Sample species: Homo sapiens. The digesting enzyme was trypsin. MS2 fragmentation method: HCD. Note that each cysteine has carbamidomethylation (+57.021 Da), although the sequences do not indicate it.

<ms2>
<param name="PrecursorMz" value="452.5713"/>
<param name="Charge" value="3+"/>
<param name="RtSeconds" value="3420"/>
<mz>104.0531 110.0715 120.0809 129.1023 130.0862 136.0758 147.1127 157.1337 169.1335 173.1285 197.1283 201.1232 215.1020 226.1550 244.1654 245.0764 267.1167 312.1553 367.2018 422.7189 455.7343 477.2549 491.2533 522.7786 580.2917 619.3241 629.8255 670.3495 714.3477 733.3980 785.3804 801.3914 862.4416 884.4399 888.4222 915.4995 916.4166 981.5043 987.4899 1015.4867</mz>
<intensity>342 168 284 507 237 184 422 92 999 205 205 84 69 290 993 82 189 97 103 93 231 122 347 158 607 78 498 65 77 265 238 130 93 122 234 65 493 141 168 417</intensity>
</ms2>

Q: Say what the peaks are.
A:
* 147.1127 = y1 +K
* 244.1654 = y2 +P
* 915.4995 = y8
* 522.7786 = y9^2 +E
* 580.2917 = y10^2 +D
* 629.8255 = y11^2 +V
* 197.1283 = b2 +PV
* 312.1553 = b3 +D
* 455.7343 = b8^2
* 981.5043 = b9 +A
* 491.2533 = b9^2
* 129.1023 = y1-H2O
* 130.0862 = y1-NH3
* 226.1550 = y2-H2O
* 169.1335 = a2
* 215.1020 = internal VD
* 245.0764 = internal DE
* 104.0531 = imm(M)

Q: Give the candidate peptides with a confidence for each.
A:
1) PVDEALREAMPK (prob. 99%)

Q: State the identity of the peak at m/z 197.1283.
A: What appears at m/z 197.1283 is b2, namely the first 2 residues (PV), charge 1+.